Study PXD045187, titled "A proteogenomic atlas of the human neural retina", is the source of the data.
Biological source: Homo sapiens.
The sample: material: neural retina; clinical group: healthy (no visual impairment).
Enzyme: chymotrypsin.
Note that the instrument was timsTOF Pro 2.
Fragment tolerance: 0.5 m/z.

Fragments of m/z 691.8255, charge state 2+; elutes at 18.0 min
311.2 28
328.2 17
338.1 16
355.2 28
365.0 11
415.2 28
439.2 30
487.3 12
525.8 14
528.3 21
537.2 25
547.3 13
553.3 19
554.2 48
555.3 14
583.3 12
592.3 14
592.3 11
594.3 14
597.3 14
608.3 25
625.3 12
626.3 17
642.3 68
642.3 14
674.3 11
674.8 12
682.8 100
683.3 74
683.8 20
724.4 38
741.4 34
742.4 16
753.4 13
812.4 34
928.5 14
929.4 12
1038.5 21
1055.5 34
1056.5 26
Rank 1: QAQQDAVNIVC[+57.0215]H
Conf.: high
Modifications: carbamidomethylation on C11; Chemical formula: C56H91N19O20S; Calculated mass: 1381.6408 Da; Share of listed intensity explained: 61%; Cleavages seen: 6 of 11; Source protein: 26S proteasome non-ATPase regulatory subunit 4 (PSMD4, P55036); Measured neutral mass: 1381.636 Da; Peptide ends: one end was not made by the enzyme; Order taken from the database: Q1-A2, Q4-D5, V7-N8, V10-H12
Peaks accounted for:
* 311.2 = b3-17
* 328.2 = b3
* 415.2 = y3
* 439.2 = b4-17
* 528.3 = y4
* 553.3 = b5-18
* 554.2 = b5-17
* 555.3 = b5-17 iso1
* 592.3 = y10^2+
* 625.3 = b6-17 or y5-17
* 642.3 = y5 or b6
* 682.8 = precursor-18^2+
* 724.4 = b7-17 or y6-17
* 741.4 = y6
* 742.4 = y6 iso1
* 812.4 = y7
* 1038.5 = y9-17
* 1055.5 = y9
* 1056.5 = y9 iso1